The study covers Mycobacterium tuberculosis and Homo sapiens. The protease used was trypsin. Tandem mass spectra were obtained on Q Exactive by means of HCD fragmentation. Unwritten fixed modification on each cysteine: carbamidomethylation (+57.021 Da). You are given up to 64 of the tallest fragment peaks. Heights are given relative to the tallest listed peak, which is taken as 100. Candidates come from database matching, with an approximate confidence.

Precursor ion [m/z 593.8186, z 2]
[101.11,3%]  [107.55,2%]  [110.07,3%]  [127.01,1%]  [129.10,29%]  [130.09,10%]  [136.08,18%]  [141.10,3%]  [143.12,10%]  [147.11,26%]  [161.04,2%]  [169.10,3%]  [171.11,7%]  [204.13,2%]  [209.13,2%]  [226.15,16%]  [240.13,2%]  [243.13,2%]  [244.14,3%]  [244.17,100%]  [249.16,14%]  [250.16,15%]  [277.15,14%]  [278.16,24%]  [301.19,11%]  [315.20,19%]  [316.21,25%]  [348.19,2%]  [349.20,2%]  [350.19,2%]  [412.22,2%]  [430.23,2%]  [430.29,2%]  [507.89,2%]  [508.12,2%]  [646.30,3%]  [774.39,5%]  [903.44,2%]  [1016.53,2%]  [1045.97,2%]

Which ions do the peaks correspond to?
147.11 y1, 204.13 y2, 301.19 y3, 430.23 y4, 646.30 y6, 774.39 y7, 903.44 y8, 1016.53 y9, 171.11 b2, 129.10 y1-H2O, 130.09 y1-NH3, 412.22 y4-H2O, 143.12 a2, 101.11 imm. K

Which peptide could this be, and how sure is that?
AVLEKTDEPGK (99%)

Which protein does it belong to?
Lipocalin-1 (LCN1, P31025, Homo sapiens), residues 84 to 94.

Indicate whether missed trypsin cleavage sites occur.
The chain stayed uncut after K5, which makes 1.

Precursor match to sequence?
From the calculated m/z, 593.8193, an error of -1.2 ppm follows.

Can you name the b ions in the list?
b2.